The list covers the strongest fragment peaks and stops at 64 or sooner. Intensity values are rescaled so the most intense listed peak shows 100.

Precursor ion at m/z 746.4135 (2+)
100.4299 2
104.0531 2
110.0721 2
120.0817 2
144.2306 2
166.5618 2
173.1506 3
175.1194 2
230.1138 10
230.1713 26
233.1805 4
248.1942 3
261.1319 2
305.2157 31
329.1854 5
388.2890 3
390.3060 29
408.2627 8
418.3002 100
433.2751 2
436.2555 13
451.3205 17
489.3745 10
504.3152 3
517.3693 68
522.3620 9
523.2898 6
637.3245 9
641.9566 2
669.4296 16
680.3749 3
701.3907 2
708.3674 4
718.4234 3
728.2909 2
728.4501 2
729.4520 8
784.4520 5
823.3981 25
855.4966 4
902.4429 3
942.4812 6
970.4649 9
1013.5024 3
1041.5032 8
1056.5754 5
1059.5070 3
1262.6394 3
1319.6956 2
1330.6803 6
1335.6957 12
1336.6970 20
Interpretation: (+304.21)-MSNADFAK(+304.21)
Assignment confidence: high
Precursor mass error: +5.1 ppm; Share of listed intensity explained: 34%; Bonds covered: 7 of 7; Source protein: Spliceosome associated factor 3, U4/U6 recycling protein (Sart3, Q9JLI8); Protein's organism: Mus musculus; Neutral mass: 1490.812 Da
Peak labels:
100.4299 2 "none"
104.0531 2 "Imm-M"
110.0721 2 "none"
120.0817 2 "Imm-F"
144.2306 2 "none"
166.5618 2 "none"
173.1506 3 "none"
175.1194 2 "none"
230.1138 10 "none"
230.1713 26 "none"
233.1805 4 "none"
248.1942 3 "none"
261.1319 2 "none"
305.2157 31 "tag ion"
329.1854 5 "none"
388.2890 3 "none"
390.3060 29 "none"
408.2627 8 "a(1)"
418.3002 100 "none"
433.2751 2 "none"
436.2555 13 "b(1)"
451.3205 17 "y(1)"
489.3745 10 "none"
504.3152 3 "none"
517.3693 68 "none"
522.3620 9 "y(2)"
523.2898 6 "b(2)"
637.3245 9 "b(3)"
641.9566 2 "none"
669.4296 16 "y(3)"
680.3749 3 "a(4)"
701.3907 2 "none"
708.3674 4 "b(4)"
718.4234 3 "none"
728.2909 2 "none"
728.4501 2 "none"
729.4520 8 "none"
784.4520 5 "y(4)"
823.3981 25 "b(5)"
855.4966 4 "y(5)"
902.4429 3 "none"
942.4812 6 "none"
970.4649 9 "b(6)"
1013.5024 3 "a(7)"
1041.5032 8 "b(7)"
1056.5754 5 "y(7)"
1059.5070 3 "none"
1262.6394 3 "none"
1319.6956 2 "none"
1330.6803 6 "none"
1335.6957 12 "none"
1336.6970 20 "none"

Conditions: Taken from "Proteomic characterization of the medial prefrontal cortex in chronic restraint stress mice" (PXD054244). The sample originates from Mus musculus. Sample conditions: material: medial prefrontal cortex. Proteins were subjected to digestion with trypsin. The data come from Orbitrap Fusion Lumos.